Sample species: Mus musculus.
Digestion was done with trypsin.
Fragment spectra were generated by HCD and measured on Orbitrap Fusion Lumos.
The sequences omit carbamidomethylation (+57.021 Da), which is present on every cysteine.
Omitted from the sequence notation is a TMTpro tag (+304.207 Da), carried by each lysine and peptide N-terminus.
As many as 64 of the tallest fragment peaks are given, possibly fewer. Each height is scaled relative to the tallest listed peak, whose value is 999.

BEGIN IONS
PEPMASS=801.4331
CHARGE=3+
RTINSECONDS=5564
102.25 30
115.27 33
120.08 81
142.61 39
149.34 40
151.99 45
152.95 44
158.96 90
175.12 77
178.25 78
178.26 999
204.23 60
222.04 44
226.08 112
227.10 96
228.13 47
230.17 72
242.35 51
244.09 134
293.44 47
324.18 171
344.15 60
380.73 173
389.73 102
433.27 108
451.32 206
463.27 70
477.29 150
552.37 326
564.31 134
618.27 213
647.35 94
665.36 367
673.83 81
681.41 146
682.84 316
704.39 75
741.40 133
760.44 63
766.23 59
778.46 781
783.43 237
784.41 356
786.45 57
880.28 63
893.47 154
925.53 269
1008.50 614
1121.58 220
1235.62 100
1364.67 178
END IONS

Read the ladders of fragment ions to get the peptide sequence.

The precursor's neutral mass is 2401.277 Da, given m/z 801.4331 and charge 3+.

y series read C-terminus first; origin at water plus a proton (19.018):
y1 451.32: +432.30 = K(+304.21)
y2 552.37: +101.05 = T
y3 681.41: +129.04 = E
y5 925.53: +244.12 = a gap consistent with F + P, or L/I + M
MH+ minus the last y ion: 1476.75 = a stretch of undetermined residues

From a start of one proton (1.007), the b ions read from the N-terminal end:
b1 433.27: +432.26 = Q with the terminal +304.21
b2 564.31: +131.04 = M
b3 665.36: +101.05 = T
b4 778.46: +113.10 = L/I
b5 893.47: +115.01 = D
b6 1008.50: +115.03 = D
b7 1121.58: +113.08 = L/I
b8 1235.62: +114.04 = N
b9 1364.67: +129.05 = E

From b 1364.67, y 925.53 and the neutral mass: 113.09 = L/I

Combined: QMTLDDLNEL{244.12}ETK. These steps give only the mass of each gap. Read L as L or I.

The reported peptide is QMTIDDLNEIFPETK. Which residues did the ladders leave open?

FP weighs 244.121, for the gap of 244.12.
The whole peptide comes to 2401.270 Da, against 2401.277 measured.

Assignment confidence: 99%
Ions assigned: imm F 120.08 | internal-NE-H2O 226.08 | internal-PE 227.10 | internal-LN 228.13 | internal-NE 244.09 | internal-IDD 344.15 | y4-H2O++ 380.73 | y4++ 389.73 | b1+ 433.27 | y1+ 451.32 | y5++ 463.27 | y2+ 552.37 | b2+ 564.31 | b3-H2O+ 647.35 | b3+ 665.36 | y3+ 681.41 | b4-H2O+ 760.44 | b4+ 778.46 | b5+ 893.47 | y5+ 925.53 | b6+ 1008.50 | b7+ 1121.58 | b8+ 1235.62 | b9+ 1364.67